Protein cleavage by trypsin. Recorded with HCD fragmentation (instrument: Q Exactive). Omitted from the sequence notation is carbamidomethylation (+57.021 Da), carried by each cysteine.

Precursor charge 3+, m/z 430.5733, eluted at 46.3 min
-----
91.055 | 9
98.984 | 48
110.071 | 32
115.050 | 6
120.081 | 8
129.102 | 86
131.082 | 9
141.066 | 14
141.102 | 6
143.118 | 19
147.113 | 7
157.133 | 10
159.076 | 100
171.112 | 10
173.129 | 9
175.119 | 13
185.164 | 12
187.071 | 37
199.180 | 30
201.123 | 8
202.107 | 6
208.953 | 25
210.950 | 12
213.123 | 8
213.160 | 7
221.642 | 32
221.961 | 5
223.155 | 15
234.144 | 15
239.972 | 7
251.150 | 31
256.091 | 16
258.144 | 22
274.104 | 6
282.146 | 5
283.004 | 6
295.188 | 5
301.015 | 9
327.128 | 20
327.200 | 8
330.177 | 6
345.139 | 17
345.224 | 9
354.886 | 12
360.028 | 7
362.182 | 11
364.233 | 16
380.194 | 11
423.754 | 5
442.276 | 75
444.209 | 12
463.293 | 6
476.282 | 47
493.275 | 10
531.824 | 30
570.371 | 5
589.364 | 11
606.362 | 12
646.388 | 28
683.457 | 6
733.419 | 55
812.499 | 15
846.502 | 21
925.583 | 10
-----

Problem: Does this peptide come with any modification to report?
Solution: Yes, the following: a diglycine remnant of ubiquitin on K10.

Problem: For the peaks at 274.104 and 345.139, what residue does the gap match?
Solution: The residue matching the gap of 71.035 is alanine (A), residue mass 71.037.

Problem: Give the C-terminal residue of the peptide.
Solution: It is lysine (K).

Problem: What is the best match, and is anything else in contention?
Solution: DASAVLSGIK(+114.04)SK [99%]

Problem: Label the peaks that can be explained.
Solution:
- 129.102: y1-H2O
- 147.113: y1
- 159.076: a2
- 187.071: b2
- 234.144: y2
- 256.091: b3-H2O
- 258.144: internal SAV
- 274.104: b3
- 295.188: y4^2+
- 327.128: b4-H2O
- 345.139: b4
- 423.754: y7^2+
- 444.209: b5
- 476.282: y3
- 589.364: y4
- 646.388: y5
- 733.419: y6
- 846.502: y7
Probably mixed in: LIHLEIKPAVR/3 at m/z 430.27, with y1 175.119, y3 345.224, b3 364.233, y4 442.276, y5 570.371, b5 606.362, y6 683.457, y7 812.499, y8 925.583